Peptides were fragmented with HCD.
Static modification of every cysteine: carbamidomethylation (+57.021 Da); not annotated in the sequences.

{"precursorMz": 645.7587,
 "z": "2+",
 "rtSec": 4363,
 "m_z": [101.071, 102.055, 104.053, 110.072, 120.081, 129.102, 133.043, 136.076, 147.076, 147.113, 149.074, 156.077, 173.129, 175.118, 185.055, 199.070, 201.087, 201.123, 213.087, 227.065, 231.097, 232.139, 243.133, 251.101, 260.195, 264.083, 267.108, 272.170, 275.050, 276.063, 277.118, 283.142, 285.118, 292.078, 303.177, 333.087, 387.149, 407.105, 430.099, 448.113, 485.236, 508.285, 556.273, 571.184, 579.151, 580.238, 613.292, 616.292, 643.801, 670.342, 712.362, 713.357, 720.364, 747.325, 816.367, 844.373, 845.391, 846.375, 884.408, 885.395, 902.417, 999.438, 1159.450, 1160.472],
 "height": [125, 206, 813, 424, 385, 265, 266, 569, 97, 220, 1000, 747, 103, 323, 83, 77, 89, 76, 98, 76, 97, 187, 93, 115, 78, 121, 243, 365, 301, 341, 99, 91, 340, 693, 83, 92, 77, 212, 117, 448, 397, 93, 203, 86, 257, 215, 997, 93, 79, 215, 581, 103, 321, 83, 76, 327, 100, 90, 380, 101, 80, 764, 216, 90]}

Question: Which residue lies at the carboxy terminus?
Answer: The residue is histidine (H).

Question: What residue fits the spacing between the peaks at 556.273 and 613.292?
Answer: The residue matching the gap of 57.019 is glycine (G), residue mass 57.021.

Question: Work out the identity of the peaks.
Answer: 156.077 (y1 +H) | 285.118 (y2 +E) | 485.236 (y4 +SL) | 556.273 (y5 +A) | 613.292 (y6 +G) | 712.362 (y7 +V) | 884.408 (y9 +GD) | 999.438 (y10 +D) | 580.238 (y11 2+ +C) | 292.078 (b2 +MC) | 407.105 (b3 +D) | 579.151 (b5 +GD) | 267.108 (y2-H2O) | 264.083 (a2) | 173.129 (SL-CO internal) | 201.123 (SL internal) | 243.133 (LE internal) | 276.063 (CD internal) | 333.087 (CDG internal) | 387.149 (DGDV internal) | 448.113 (CDGD internal) | 102.055 (Imm-E) | 104.053 (Imm-M) | 110.072 (Imm-H) | 133.043 (Imm-C(cam))

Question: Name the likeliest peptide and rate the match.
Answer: MCDGDVGASLEH
Probability: 0.99
Other possibilities: none

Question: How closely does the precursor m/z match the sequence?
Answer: Calculated m/z: 645.7581; error: +0.9 ppm.